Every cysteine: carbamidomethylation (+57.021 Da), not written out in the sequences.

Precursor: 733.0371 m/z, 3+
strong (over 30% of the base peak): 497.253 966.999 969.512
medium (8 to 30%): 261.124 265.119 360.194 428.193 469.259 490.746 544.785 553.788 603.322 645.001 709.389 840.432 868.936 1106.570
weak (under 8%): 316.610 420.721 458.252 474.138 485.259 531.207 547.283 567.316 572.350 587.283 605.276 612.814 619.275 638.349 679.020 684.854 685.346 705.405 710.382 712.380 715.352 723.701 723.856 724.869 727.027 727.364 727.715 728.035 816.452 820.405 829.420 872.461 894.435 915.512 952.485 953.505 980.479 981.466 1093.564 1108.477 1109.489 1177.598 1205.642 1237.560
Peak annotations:
265.12  b_2
420.72  y_7^2
567.32  y_4
587.28  b_10^2
638.35  y_5
645.00  y_17^3
685.35  y_12^2
709.39  y_6
727.03  prec-H2O^3
727.36  prec-NH3^3
820.41  y_14^2
840.43  y_7
868.94  y_15^2
952.49  b_17-H2O^2
953.51  y_8
967.00  y_17^2
Call: YTPVPRNESEALMAAYKEK [0.99]
Modifications: none; Elemental formula: C97H153N25O31S; Monoisotopic mass: 2196.0885 Da; Error: +0.4 ppm; Explained intensity: 34%

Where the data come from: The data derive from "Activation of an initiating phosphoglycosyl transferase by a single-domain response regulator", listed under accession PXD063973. The sample under study is from Myxococcus xanthus DK 1622. Conditions of this sample: strain: DK1622 background; material: cells. Digestion of the proteins employed trypsin. Instrument: Orbitrap Exploris 480, HCD.